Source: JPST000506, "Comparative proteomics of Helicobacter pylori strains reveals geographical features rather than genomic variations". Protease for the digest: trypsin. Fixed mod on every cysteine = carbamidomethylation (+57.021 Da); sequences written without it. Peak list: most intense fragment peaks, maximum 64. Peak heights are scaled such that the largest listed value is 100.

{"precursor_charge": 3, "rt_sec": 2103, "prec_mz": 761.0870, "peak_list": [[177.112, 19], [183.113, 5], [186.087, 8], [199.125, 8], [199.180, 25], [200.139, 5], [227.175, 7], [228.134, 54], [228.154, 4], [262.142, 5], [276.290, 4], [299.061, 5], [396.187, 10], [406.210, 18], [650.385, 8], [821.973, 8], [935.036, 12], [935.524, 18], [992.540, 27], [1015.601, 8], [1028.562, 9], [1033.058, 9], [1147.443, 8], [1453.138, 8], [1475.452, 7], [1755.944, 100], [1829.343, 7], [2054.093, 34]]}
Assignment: INANLNNDLGNLLNRLLGMAK (confidence 0.90)
Calculated mass: 2280.2372 Da | Protein's organism: Helicobacter pylori | Observed mass: 2280.239 Da | Residues whose order the peaks leave open: I1-N2, A3-N4, N6-L9, G10-L12, L13-L17, G18-K21
Assigned peaks: 406.210 [y4] | 1015.601 [y9] | 650.385 [y12++] | 1755.944 [y16] | 935.036 [y17++] | 2054.093 [y19] | 228.134 [b2] | 396.187 [b4-NH3] | 200.139 [a2] | 186.087 [int. NA] | 199.180 [int. LL-CO] | 227.175 [int. LL]